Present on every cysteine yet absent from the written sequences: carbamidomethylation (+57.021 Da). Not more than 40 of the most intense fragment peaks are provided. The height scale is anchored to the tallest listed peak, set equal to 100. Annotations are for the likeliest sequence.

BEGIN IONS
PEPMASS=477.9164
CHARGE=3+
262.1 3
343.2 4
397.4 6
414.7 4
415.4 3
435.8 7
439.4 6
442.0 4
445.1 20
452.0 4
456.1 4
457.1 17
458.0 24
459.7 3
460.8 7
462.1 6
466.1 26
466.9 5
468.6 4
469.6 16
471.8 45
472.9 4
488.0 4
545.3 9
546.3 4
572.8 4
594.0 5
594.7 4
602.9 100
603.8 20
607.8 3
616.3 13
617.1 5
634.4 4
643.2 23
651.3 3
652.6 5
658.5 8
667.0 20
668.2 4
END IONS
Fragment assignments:
mz,ion
262.1,y(2)
545.3,y(10)(2+)
602.9,y(11)(2+)
667.0,y(12)(2+)
445.1,y(12)(3+)
458.0,b(4)
456.1,y(4)-18
457.1,y(4)-17
643.2,b(6) or b(12)(2+)
471.8,prec-18(3+)
Best match: VKDDKGEGELVDK
Posterior probability: 99%
Modified residues: none; Elemental formula: C60H102N16O24; Monoisotopic mass: 1430.7253 Da; Share of listed intensity explained: 57%; Protein match: 6-phosphogluconate dehydrogenase, decarboxylating (KP509_25G061600, A0A8T2RTT1); Position in protein: 246-258; Neutral mass: 1430.727 Da; Order taken from the database: K5-V11, D12-K13

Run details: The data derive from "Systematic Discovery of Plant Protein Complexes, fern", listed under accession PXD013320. This one is from Ceratopteris richardii. Frozen fronds powdered, extracted in Tris/NaCl/NP40 buffer, fractionated by SEC (BioSep SEC-s4000), SP3 bead digestion with trypsin, C18 desalting, Orbitrap Fusion data-dependent CID, 75 min gradient. Recorded for this sample: run type: fraction series; material: frond extract; extract: native extract, size exclusion chromatography. Digestion was done with trypsin. Mass spectrometer used: Orbitrap Fusion. Fragment tolerance: 0.5 m/z.